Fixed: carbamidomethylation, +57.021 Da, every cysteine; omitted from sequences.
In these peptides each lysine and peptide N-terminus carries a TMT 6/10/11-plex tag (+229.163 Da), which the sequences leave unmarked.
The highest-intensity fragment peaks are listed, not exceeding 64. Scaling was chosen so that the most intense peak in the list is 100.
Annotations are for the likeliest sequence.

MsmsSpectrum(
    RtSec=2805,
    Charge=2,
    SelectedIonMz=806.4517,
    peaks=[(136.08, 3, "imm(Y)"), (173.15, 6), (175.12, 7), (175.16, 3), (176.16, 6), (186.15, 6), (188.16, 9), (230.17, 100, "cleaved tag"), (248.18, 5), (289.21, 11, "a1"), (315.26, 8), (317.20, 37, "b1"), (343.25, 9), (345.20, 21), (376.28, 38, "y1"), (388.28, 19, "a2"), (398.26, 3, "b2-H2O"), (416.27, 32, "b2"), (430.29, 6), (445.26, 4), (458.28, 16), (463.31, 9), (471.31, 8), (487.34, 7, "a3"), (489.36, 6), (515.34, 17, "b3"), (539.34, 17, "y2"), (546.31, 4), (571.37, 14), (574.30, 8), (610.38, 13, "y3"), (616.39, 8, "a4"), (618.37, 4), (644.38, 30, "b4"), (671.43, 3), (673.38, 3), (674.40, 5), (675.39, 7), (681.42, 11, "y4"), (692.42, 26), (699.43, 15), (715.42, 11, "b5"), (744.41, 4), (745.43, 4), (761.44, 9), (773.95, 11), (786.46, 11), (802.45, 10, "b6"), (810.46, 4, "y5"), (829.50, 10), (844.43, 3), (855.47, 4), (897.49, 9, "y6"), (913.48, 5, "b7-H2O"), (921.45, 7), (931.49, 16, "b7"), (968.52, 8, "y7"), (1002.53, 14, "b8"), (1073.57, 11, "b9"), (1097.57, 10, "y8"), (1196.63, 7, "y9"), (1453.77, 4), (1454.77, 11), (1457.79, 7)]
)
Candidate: SVVEASEAAYK
Confidence: 0.99
Modified residues: only the fixed ones; Molecular formula: C66[13C]8H120N14[15N]2O23; Calculated monoisotopic mass: 1610.8921 Da; Explained intensity: 60%; Backbone bonds with an ion: 10 of 10; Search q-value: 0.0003; Cleavage: one end was not made by the enzyme

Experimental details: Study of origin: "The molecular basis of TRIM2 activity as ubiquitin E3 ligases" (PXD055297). Organisms in this study: Homo sapiens and Mus musculus. Protease: trypsin. The peptide ions were fragmented by HCD.